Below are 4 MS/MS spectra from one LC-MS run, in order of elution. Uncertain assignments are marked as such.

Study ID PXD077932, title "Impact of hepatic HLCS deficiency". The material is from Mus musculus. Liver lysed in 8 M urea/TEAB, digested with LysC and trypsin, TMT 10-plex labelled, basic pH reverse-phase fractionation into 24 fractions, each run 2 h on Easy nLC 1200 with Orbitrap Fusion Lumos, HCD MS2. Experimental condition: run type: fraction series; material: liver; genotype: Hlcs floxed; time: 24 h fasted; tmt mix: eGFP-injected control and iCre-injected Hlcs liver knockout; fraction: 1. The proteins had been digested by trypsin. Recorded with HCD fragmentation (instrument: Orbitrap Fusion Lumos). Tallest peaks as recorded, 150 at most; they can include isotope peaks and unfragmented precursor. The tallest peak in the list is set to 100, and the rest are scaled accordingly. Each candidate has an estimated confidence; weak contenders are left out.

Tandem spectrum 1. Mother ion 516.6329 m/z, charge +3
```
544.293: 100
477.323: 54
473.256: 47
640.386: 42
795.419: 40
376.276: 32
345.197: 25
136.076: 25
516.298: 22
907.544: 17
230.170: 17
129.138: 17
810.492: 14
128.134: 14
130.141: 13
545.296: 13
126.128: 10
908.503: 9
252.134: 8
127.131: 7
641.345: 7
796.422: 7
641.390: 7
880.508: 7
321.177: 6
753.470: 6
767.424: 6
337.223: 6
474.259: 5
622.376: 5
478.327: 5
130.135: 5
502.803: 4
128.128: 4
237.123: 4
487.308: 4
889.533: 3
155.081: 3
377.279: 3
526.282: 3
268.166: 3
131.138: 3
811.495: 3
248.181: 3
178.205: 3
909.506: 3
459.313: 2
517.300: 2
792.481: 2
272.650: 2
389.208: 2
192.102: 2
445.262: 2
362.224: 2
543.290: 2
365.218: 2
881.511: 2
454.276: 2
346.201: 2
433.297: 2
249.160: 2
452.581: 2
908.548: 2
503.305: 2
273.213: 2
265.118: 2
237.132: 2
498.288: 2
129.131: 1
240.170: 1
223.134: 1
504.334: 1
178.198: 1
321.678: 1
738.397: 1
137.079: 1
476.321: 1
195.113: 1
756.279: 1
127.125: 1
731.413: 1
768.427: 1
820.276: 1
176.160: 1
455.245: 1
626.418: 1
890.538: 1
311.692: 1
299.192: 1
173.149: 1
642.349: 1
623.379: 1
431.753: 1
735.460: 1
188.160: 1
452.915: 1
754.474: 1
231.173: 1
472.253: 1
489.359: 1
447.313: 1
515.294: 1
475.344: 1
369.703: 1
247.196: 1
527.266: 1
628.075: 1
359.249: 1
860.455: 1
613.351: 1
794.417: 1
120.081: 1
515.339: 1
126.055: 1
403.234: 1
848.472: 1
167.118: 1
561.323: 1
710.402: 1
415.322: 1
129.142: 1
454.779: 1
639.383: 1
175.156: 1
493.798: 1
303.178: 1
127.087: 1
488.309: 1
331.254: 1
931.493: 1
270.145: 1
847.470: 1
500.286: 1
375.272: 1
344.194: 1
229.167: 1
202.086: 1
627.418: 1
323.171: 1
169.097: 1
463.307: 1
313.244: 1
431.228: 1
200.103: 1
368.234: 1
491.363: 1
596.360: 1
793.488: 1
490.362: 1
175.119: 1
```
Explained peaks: y1 +K(tmt) (376.276), y2 +T (477.323), y3 +Y (640.386), y4 +L (753.470), y5 +G (810.492), y6 +P (907.544), y6^2+ (454.276), y7^2+ +P (502.803), b1 +(tmt)-N(deam) (345.197), b2 +Q (473.256), b3 +A (544.293), b4 +P (641.345), b5 +P (738.397), b6 +G (795.419), b7 +L (908.503), y1-NH3 (359.249), y2-H2O (459.313), y3-H2O (622.376), y3-H2O^2+ (311.692), y4-H2O (735.460), y4-H2O^2+ (368.234), y5-H2O (792.481), y6-H2O (889.533), y7-H2O^2+ (493.798), b2-H2O (455.245), b3-H2O (526.282), b3-NH3 (527.266), a2 (445.262), a4 (613.351), a5 (710.402), a6 (767.424), a7 (880.508), internal-PG-CO (127.087), internal-PG (155.081), internal-PP-CO (167.118), internal-AP (169.097), internal-PP (195.113), internal-QA (200.103), internal-YT-CO (237.123), internal-PPG (252.134), internal-YT (265.118), internal-PGL (268.166), internal-APPG (323.171), internal-PPGL (365.218), internal-PGLY (431.228), immonium Y (136.076), intact tag (230.170), reporter (126.128), reporter (127.125), reporter (127.131), reporter (128.128), reporter (128.134), reporter (129.131), reporter (129.138), reporter (129.142), reporter (130.135), reporter (130.141), reporter (131.138), immonium Y M+1 (137.079), intact tag M+1 (231.173), b1 M+1 (346.201), y1 M+1 (377.279), y6^2+ M+1 (454.779), b2 M+1 (474.259), y2 M+1 (478.327), y7^2+ M+1 (503.305), b3 M+1 (545.296), y3-H2O M+1 (623.379), y3 M+1 (641.390), b4 M+1 (642.349), y4 M+1 (754.474), a6 M+1 (768.427), y5-H2O M+1 (793.488), b6 M+1 (796.422), y5 M+1 (811.495), a7 M+1 (881.511), y6-H2O M+1 (890.538), y6 M+1 (908.548), b7 M+1 (909.506)
Sequences that fit:
1) (tmt)-N(deam)QAPPGLYTK(tmt): 99%
Monoisotopic mass: 1546.8761 Da

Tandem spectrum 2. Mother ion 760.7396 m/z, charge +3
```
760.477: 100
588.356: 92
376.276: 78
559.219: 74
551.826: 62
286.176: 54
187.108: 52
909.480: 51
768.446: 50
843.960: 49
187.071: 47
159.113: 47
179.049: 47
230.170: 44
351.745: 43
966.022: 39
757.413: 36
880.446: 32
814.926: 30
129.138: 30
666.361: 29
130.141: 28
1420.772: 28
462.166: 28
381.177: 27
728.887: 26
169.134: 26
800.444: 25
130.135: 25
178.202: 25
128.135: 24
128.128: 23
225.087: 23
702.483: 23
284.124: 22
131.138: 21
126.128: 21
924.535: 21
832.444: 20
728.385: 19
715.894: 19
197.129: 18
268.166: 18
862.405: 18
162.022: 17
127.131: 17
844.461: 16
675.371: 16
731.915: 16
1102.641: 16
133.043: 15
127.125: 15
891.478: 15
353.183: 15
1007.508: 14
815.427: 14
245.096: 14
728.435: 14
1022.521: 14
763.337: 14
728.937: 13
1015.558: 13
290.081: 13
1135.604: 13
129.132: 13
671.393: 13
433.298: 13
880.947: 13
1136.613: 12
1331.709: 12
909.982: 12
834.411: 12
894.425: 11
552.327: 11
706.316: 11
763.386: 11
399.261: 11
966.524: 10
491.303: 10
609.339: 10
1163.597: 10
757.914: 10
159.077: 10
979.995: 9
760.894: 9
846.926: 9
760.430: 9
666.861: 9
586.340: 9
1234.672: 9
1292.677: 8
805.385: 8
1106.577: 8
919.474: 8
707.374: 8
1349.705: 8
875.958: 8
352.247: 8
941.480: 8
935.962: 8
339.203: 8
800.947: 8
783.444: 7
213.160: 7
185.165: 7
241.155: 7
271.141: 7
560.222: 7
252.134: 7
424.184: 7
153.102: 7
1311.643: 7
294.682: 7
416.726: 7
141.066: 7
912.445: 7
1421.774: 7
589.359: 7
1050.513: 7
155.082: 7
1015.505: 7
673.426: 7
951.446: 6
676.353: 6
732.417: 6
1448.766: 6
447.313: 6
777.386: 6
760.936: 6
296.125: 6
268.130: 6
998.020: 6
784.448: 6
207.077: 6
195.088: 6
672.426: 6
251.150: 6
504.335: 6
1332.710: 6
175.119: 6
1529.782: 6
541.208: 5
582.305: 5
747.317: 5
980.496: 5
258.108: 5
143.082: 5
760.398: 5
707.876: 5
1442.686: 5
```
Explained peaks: y1 +K(tmt) (376.276), y2 +D (491.303), y3 +P (588.356), y3^2+ (294.682), y5 +PM(ox) (832.444), y5^2+ (416.726), y11^2+ (707.374), y14^2+ +SHL (875.958), y15^2+ +M (941.480), y16^2+ +L (998.020), b2 +SV (187.108), b3 +V (286.176), b4 +L (399.261), b12 (1292.677), b13 +G (1349.705), b14 +V (1448.766), b16^2+ +PM(ox) (846.926), y4-CH4SO (671.393), y5-CH4SO (768.446), y7-CH4SO (924.535), y9-CH4SO (1136.613), y11-CH4SO^2+ (675.371), y14-CH4SO^2+ (843.960), y15-CH4SO^2+ (909.480), y16-CH4SO^2+ (966.022), b3-H2O (268.166), a2 (159.113), a14 (1420.772), intact tag (230.170), reporter (126.128), reporter (127.125), reporter (127.131), reporter (128.128), reporter (128.135), reporter (129.132), reporter (129.138), reporter (130.135), reporter (130.141), reporter (131.138), y3 M+1 (589.359), y11^2+ M+1 (707.876), y14-CH4SO^2+ M+1 (844.461), y15-CH4SO^2+ M+1 (909.982), y16-CH4SO^2+ M+1 (966.524), a14 M+1 (1421.774)
Sequences that fit:
1) SVVLMSHLGRPDGVPM(ox)PDK(tmt): 98%
Monoisotopic mass: 2279.1969 Da

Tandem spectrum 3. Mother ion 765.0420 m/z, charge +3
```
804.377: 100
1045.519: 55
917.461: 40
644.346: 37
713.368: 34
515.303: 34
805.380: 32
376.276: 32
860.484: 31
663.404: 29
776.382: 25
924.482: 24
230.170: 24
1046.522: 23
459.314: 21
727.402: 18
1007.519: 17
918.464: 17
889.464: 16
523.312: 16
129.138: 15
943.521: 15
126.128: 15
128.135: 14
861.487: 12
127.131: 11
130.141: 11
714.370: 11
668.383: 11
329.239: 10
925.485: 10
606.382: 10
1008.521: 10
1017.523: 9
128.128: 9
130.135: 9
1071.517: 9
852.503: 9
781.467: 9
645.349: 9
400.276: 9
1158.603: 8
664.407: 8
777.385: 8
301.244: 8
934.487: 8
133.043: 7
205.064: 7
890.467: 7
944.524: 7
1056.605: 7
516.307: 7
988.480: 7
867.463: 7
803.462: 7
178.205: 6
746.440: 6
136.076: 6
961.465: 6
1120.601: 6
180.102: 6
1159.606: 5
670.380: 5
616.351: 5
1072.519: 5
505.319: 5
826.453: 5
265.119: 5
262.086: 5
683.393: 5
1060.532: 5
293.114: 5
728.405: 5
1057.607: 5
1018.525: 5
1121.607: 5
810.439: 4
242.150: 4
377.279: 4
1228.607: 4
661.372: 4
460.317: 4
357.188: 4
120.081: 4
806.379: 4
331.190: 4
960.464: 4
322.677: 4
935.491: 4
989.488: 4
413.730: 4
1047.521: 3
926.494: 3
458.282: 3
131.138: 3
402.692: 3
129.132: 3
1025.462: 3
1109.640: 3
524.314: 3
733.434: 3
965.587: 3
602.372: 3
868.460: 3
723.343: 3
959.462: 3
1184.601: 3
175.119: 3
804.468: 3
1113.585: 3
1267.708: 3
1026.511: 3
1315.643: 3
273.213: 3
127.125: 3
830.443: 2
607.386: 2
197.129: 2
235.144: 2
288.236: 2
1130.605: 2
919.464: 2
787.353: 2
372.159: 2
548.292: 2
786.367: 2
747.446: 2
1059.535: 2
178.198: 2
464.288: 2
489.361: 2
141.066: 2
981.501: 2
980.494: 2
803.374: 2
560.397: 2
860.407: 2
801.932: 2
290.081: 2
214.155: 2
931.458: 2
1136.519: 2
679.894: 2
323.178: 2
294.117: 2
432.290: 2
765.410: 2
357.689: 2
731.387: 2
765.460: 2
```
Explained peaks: y1 +K(tmt) (376.276), y6 (931.458), y7 +G (988.480), b1 +(tmt)-V (329.239), b2 +A (400.276), b3 +D (515.303), b4 +E (644.346), b5 +C(cam) (804.377), b6 +I (917.461), b7 +Q (1045.519), b8 +I (1158.603), y8-CH4SO (1071.517), y9-CH4SO (1184.601), b5-H2O (786.367), a1 (301.244), a4 (616.351), a5 (776.382), a6 (889.464), a7 (1017.523), a8 (1130.605), internal-M(ox)GG (262.086), immonium F (120.081), immonium C(cam) (133.043), intact tag (230.170), reporter (126.128), reporter (127.125), reporter (127.131), reporter (128.128), reporter (128.135), reporter (129.132), reporter (129.138), reporter (130.135), reporter (130.141), reporter (131.138), y1 M+1 (377.279), b3 M+1 (516.307), b4 M+1 (645.349), a5 M+1 (777.385), b5 M+1 (805.380), b5 M+2 (806.379), a6 M+1 (890.467), b6 M+1 (918.464), b6 M+2 (919.464), y7 M+1 (989.488), a7 M+1 (1018.525), b7 M+1 (1046.522), b7 M+2 (1047.521), y8-CH4SO M+1 (1072.519), b8 M+1 (1159.606)
Sequences that fit:
1) (tmt)-VADEC(cam)IQIM(ox)GGM(diox)GFMK(tmt): 45%
2) (tmt)-VADEC(cam)IQIM(ox)GGMGFM(diox)K(tmt): 40%
Too few site-determining ions to place the modification firmly.

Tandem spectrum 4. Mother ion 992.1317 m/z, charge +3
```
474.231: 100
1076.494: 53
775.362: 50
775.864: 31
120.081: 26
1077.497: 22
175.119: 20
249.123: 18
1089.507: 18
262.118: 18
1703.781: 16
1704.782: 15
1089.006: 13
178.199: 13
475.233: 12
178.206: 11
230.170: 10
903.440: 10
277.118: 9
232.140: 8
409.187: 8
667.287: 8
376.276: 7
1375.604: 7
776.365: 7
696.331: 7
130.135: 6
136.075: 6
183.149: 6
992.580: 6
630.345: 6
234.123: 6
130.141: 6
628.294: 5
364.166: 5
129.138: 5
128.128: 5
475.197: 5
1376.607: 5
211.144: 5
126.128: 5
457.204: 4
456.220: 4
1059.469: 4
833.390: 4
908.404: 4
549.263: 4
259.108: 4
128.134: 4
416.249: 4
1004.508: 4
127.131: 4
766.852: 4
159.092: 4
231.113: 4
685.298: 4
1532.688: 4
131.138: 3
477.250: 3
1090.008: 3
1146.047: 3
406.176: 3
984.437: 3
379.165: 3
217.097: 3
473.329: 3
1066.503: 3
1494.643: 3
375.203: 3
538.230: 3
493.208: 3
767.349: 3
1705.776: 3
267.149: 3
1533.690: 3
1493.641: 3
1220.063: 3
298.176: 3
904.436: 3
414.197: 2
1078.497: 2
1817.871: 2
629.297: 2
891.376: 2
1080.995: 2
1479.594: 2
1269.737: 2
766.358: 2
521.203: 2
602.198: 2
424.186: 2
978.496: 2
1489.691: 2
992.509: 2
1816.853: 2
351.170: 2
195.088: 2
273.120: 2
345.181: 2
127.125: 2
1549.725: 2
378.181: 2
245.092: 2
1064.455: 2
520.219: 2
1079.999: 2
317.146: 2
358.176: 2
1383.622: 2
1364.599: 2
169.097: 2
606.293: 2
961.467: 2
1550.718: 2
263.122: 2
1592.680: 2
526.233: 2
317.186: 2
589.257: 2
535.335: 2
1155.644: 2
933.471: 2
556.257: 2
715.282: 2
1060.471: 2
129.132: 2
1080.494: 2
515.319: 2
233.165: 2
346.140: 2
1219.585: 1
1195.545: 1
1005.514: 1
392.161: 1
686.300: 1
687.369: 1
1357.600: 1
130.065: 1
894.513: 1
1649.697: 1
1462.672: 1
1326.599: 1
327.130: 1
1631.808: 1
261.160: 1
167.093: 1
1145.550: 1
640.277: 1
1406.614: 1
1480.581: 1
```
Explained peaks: y1 +R (175.119), y4 +PSD (474.231), y5 +D (589.257), y13 (1549.725), y13^2+ (775.362), y19^2+ (1089.006), y20^2+ +L (1145.550), b2 +EF (277.118), b3 +F (424.186), b4 +N (538.230), b5 +F (685.298), y2-NH3 (273.120), y4-H2O (456.220), y4-NH3 (457.204), y11-NH3 (1364.599), y13-NH3 (1532.688), y13-H2O^2+ (766.358), y13-NH3^2+ (766.852), y19-H2O^2+ (1079.999), b2-H2O (259.108), b3-H2O (406.176), b4-H2O (520.219), b4-NH3 (521.203), b5-H2O (667.287), a2 (249.123), internal-PA (169.097), internal-LP-CO (183.149), internal-LP (211.144), internal-FL-CO (233.165), internal-FN-CO (234.123), internal-FL (261.160), internal-FN (262.118), internal-PLS (298.176), internal-NFL (375.203), internal-FFN (409.187), internal-PAPIR (535.335), internal-FFNF (556.257), internal-PLSSQD (628.294), immonium F (120.081), reporter (126.128), reporter (127.125), reporter (127.131), reporter (128.128), reporter (128.134), reporter (129.132), reporter (129.138), reporter (130.135), reporter (130.141), reporter (131.138), internal-FN M+1 (263.122), y4 M+1 (475.233), internal-PLSSQD M+1 (629.297), b5 M+1 (686.300), y13-NH3^2+ M+1 (767.349), y13^2+ M+1 (775.864), y13^2+ M+2 (776.365), y19-H2O^2+ M+1 (1080.494), y19-H2O^2+ M+2 (1080.995), y19^2+ M+1 (1089.507), y19^2+ M+2 (1090.008), y20^2+ M+1 (1146.047), y13-NH3 M+1 (1533.690), y13 M+1 (1550.718)
Sequences that fit:
1) EFFNFLPLSSQDPAPIREC(cam)HDPSDR: 90%
Monoisotopic mass: 2973.3716 Da